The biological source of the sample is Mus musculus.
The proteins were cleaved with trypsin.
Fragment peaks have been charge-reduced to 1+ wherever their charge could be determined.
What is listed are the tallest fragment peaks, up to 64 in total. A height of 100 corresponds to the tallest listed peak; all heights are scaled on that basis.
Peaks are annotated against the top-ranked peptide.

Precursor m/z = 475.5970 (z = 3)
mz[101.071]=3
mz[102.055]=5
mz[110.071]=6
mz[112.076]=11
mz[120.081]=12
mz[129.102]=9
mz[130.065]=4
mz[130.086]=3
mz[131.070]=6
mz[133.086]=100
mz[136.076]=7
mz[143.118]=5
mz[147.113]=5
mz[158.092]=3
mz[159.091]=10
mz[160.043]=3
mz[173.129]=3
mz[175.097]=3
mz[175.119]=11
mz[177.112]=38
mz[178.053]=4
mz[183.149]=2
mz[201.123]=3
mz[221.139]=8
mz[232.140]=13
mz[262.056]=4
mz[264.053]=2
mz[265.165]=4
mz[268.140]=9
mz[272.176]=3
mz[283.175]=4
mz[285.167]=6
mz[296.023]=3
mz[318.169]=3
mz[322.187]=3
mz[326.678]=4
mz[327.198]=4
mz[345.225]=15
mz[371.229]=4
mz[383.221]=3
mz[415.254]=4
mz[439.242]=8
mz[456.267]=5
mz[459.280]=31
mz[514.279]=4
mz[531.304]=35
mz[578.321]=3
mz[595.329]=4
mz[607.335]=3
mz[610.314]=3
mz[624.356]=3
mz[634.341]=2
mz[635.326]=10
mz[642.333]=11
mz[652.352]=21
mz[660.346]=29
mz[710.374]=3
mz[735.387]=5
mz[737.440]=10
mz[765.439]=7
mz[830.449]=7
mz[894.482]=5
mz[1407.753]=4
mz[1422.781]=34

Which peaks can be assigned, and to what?
101.07 = a1; 102.06 = imm E; 158.09 = y1-17; 159.09 = imm W; 175.12 = y1; 232.14 = y2; 268.14 = b2-17; 285.17 = b2; 318.17 = b6-17^2+; 326.68 = b6^2+; 345.23 = y3; 383.22 = b7^2+; 439.24 = b4; 514.28 = y4-17; 531.30 = y4; 595.33 = b5; 624.36 = a6; 634.34 = b6-18; 635.33 = b6-17; 642.33 = y5-18; 652.35 = b6; 660.35 = y5; 737.44 = a7; 765.44 = b7; 830.45 = y7; 894.48 = b8

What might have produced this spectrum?
QRPGK[Formyl]GLEWIGR
ID confidence: strong
Close rivals: none in contention

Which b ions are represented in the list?
b2, b4, b5, b6, b7 and b8.

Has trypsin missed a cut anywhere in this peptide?
Zero.

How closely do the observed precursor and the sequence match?
Calculated m/z 475.5968 implies an error of +0.5 ppm.

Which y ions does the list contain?
y1, y2, y3, y4, y5 and y7.